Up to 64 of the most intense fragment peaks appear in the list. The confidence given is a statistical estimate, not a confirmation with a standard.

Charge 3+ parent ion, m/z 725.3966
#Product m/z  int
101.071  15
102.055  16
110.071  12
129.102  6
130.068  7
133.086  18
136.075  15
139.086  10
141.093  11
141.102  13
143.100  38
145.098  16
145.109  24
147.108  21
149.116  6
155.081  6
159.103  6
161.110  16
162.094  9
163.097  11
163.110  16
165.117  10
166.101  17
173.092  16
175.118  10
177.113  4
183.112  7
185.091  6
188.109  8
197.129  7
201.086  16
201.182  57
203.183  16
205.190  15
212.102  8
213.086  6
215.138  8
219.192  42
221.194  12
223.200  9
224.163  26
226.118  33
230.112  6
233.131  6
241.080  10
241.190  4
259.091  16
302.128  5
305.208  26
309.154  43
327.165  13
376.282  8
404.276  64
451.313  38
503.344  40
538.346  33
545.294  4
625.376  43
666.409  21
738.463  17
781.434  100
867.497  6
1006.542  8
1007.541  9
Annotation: 101.071 (imm. Q) | 102.055 (imm. E) | 136.075 (imm. Y) | 305.208 (intact tag) | 309.154 (int. PQT-H2O) | 327.165 (int. PQT) | 376.282 (a1) | 404.276 (b1) | 451.313 (y1) | 503.344 (b2) | 538.346 (y2) | 625.376 (y3) | 666.409 (b3) | 738.463 (y4) | 781.434 (b4) | 867.497 (y5) | 1006.542 (b6) | 1007.541 (b6 M+1)
Best candidate: [+304.2054]-VVYDPQTAEELSSK[+304.2054]
Assignment confidence: firm, 99%
Alternatives: nothing close
Mods: an iTRAQ 8-plex tag on the N-terminus and an iTRAQ 8-plex tag on K14
Elemental formula: C82[13C]14H156N22[15N]2O32
Theoretical neutral mass: 2173.1728 Da
Matched intensity: 45%
Stretches of unproven order: P5-Q6, T7-E9

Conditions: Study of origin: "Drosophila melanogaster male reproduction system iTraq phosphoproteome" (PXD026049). Sample: Drosophila melanogaster. The study asks how Wolbachia (wMel) infection changes the phosphoproteome of the male reproductive system of Drosophila melanogaster, in relation to spermatogenesis. Male reproductive systems from Wolbachia-infected flies and uninfected (Wolbachia-free) flies were compared in three biological replicates each using iTRAQ labelling and phosphopeptide enrichment. Digestion was done with trypsin. Which instrument and fragmentation? Q Exactive HF and HCD.